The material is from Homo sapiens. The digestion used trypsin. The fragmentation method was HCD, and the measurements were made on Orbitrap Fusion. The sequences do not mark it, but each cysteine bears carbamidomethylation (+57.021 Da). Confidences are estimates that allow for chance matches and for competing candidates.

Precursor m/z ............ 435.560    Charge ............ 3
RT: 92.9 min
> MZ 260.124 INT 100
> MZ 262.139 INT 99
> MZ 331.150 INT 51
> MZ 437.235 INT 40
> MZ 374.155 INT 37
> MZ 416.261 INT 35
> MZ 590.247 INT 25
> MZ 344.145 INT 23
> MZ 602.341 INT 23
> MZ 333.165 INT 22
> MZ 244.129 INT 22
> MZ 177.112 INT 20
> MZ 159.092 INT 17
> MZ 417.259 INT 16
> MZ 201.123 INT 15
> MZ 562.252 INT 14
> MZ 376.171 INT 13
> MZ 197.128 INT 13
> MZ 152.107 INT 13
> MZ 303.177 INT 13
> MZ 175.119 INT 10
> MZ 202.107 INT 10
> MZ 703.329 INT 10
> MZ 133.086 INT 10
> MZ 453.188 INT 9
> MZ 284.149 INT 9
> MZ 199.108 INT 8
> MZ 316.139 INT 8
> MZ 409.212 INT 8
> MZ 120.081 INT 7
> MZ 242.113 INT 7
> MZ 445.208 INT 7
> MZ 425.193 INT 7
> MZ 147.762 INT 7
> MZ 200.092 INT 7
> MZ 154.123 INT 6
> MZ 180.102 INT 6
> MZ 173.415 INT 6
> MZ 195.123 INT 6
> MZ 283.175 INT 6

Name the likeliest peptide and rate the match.
(pyro)-QGFHHLWLQR
Assignment confidence: 0.99
Could also be: n/a

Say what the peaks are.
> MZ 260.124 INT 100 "?"
> MZ 262.139 INT 99 "?"
> MZ 331.150 INT 51 "?"
> MZ 437.235 INT 40 "?"
> MZ 374.155 INT 37 "?"
> MZ 416.261 INT 35 "y3"
> MZ 590.247 INT 25 "b5"
> MZ 344.145 INT 23 "?"
> MZ 602.341 INT 23 "y4"
> MZ 333.165 INT 22 "?"
> MZ 244.129 INT 22 "?"
> MZ 177.112 INT 20 "?"
> MZ 159.092 INT 17 "Imm-W"
> MZ 417.259 INT 16 "?"
> MZ 201.123 INT 15 "?"
> MZ 562.252 INT 14 "a5"
> MZ 376.171 INT 13 "?"
> MZ 197.128 INT 13 "?"
> MZ 152.107 INT 13 "?"
> MZ 303.177 INT 13 "y2"
> MZ 175.119 INT 10 "y1"
> MZ 202.107 INT 10 "?"
> MZ 703.329 INT 10 "b6"
> MZ 133.086 INT 10 "?"
> MZ 453.188 INT 9 "b4"
> MZ 284.149 INT 9 "?"
> MZ 199.108 INT 8 "?"
> MZ 316.139 INT 8 "?"
> MZ 409.212 INT 8 "?"
> MZ 120.081 INT 7 "Imm-F"
> MZ 242.113 INT 7 "?"
> MZ 445.208 INT 7 "b7++"
> MZ 425.193 INT 7 "a4"
> MZ 147.762 INT 7 "?"
> MZ 200.092 INT 7 "?"
> MZ 154.123 INT 6 "?"
> MZ 180.102 INT 6 "?"
> MZ 173.415 INT 6 "?"
> MZ 195.123 INT 6 "?"
> MZ 283.175 INT 6 "?"

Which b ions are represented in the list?
b4, b5, b6 and b7.

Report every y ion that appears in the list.
y1, y2, y3 and y4.

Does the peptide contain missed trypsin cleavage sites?
No missed cleavages.

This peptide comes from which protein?
U3 small nucleolar RNA-associated protein 4 homolog (UTP4, Q969X6), residues 570 to 579.